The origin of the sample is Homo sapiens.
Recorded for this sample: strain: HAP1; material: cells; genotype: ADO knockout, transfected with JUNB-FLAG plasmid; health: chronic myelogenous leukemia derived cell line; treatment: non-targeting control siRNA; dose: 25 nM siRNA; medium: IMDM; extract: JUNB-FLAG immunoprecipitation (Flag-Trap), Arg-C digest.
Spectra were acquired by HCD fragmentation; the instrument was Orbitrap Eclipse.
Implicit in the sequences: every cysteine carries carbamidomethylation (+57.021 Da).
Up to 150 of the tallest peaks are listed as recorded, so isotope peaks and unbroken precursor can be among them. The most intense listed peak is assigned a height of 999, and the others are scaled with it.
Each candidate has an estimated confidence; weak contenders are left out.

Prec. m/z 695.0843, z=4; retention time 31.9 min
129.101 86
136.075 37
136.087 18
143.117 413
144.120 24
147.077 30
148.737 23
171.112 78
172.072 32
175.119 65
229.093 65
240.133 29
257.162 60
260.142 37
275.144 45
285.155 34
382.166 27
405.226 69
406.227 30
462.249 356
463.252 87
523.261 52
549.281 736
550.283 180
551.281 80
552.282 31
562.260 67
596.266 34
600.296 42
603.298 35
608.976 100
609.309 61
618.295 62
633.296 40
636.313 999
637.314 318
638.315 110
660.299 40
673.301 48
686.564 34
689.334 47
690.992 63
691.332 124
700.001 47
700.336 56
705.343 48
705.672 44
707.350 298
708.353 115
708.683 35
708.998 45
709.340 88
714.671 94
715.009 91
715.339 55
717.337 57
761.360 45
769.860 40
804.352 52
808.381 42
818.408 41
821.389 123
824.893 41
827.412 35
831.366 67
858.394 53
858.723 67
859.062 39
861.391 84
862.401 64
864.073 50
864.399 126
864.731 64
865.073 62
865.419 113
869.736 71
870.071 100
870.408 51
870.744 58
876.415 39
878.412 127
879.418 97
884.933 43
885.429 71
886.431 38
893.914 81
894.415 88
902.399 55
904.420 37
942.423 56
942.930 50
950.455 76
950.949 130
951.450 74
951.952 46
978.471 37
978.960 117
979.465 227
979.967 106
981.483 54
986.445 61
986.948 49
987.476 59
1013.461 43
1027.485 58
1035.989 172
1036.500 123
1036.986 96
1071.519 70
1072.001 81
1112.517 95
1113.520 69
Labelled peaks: 136.08: immonium Y | 143.12: a2 | 144.12: a2 M+1 | 171.11: b2 | 172.07: internal GN | 175.12: y1 | 229.09: internal NN | 257.16: a3 | 260.14: internal MK | 275.14: y5²⁺ | 285.16: b3 | 382.17: b4-NH3 | 405.23: y3 | 406.23: y3 M+1 | 462.25: y4 | 463.25: y4 M+1 | 549.28: y5 | 550.28: y5 M+1 | 551.28: y5 M+2 | 552.28: y5 M+3 | 562.26: b5 | 618.30: y6-H2O | 636.31: y6 | 637.31: y6 M+1 | 638.32: y6 M+2 | 660.30: internal PKDTSM | 673.30: b6-NH3 | 689.33: y7-H2O | 690.99: b18³⁺ | 691.33: b18³⁺ M+1 | 707.35: y7 | 708.35: y7 M+1 | 714.67: b19³⁺ | 715.01: b19³⁺ M+1 | 715.34: b19³⁺ M+2 | 818.41: b7 | 821.39: y8 | 824.89: y16-NH3²⁺ | 861.39: y9-NH3 | 862.40: y9-NH3 M+1 | 869.74: y23³⁺ | 870.07: y23³⁺ M+1 | 870.41: y23³⁺ M+2 | 870.74: y23³⁺ M+3 | 876.42: b15-NH3²⁺ | 878.41: y9 | 879.42: y9 M+1 | 884.93: b15²⁺ | 885.43: b15²⁺ M+1 | 950.46: b16²⁺ | 950.95: b16²⁺ M+1 | 951.45: b16²⁺ M+2 | 951.95: b16²⁺ M+3 | 978.96: b17²⁺ | 979.47: b17²⁺ M+1 | 979.97: b17²⁺ M+2 | 981.48: b8 | 1027.49: b18-NH3²⁺ | 1035.99: b18²⁺ | 1036.50: b18²⁺ M+1 | 1071.52: b19²⁺ | 1112.52: b9 | 1113.52: b9 M+1
Call: GINNYQKYMKPKDTSMGNASSGMVR
Reliability: 99%
Chemical formula: C116H189N35O38S3
Calculated monoisotopic mass: 2776.3095 Da
Error: -0.5 ppm
Bond coverage: 15 of 24
Protein's organism: Homo sapiens
Residues the ladder does not order: G1-I2, N4-Y5, Q6-K7, K10-S15, M23-V24